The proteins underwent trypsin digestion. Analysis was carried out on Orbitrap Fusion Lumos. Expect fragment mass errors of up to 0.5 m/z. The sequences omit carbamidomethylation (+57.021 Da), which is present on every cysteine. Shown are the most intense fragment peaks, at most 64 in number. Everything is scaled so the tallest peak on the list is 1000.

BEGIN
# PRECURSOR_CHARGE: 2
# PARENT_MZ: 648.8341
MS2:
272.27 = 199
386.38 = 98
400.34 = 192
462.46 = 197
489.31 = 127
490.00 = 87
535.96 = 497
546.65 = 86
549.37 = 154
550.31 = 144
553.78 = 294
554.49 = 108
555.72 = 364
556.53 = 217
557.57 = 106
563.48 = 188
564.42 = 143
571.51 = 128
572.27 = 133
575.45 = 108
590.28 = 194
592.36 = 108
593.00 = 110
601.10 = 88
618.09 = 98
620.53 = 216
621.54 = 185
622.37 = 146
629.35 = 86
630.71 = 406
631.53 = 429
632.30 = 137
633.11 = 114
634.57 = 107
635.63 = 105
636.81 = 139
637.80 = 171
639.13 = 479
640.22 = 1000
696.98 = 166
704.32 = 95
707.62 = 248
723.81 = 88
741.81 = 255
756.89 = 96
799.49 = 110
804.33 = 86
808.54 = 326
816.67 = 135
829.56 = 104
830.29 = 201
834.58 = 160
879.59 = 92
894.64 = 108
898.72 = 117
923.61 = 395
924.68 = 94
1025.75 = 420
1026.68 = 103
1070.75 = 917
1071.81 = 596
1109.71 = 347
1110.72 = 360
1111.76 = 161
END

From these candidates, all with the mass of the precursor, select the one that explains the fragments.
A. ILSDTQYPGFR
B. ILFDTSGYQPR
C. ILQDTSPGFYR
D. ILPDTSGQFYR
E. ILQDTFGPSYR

Select B (ILFDTSGYQPR).

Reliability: very high
Fragment ions:
640.22,precursor-H2O 2+
1070.75,y9
1071.81,y9 isotope
535.96,y9 2+
1025.75,b9
923.61,y8
808.54,y7
707.62,y6
620.53,y5
272.27,y2
462.46,y8 2+
400.34,y3
563.48,y4
489.31,b4
1026.68,b9 isotope
924.68,y8 isotope
879.59,b8-H2O